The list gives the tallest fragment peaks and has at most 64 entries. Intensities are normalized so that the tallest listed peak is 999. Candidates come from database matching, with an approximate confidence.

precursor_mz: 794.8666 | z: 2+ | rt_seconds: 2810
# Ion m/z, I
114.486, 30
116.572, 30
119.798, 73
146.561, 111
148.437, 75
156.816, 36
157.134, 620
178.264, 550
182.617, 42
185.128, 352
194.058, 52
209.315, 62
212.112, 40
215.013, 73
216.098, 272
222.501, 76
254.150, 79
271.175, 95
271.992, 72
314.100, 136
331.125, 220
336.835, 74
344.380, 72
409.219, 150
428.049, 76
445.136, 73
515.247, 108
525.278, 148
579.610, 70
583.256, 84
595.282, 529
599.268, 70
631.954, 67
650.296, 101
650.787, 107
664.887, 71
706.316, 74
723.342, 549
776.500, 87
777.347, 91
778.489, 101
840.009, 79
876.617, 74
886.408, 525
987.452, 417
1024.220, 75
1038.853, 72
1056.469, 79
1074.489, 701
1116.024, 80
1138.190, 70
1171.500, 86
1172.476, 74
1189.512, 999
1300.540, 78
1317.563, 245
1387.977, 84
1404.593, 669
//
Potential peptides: {"ALSQDSTYQGERAY": 0.99}
Modified residues: none; Chemical formula: C67H101N19O26; Monoisotopic mass: 1587.7165 Da; Mass error: +1.3 ppm; Matched intensity: 67%; Bond coverage: 9 of 13; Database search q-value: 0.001; Stretches of unproven order: A1-L2, G10-E11, R12-Y14
Fragment matches: a2 (157.134), b2 (185.128), int SQ (216.098), b3-H2O (254.150), int SQD (331.125), y3 (409.219), b5 (515.247), y5 (595.282), y6-NH3 (706.316), y6 (723.342), y7 (886.408), y8 (987.452), y9-H2O (1056.469), y9 (1074.489), y10-H2O (1171.500), y10-NH3 (1172.476), y10 (1189.512), y11-NH3 (1300.540), y11 (1317.563), y12 (1404.593)

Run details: Sample organism: Homo sapiens. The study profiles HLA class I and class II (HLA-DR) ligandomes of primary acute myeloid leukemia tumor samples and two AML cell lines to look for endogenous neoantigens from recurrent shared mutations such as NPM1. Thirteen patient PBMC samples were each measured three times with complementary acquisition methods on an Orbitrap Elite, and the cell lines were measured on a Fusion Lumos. Conditions of this sample: clinical group: acute myeloid leukemia; extract: HLA-bound peptides (immunoprecipitation). No digest: the peptides were measured without adding a protease. The data were collected using HCD fragmentation.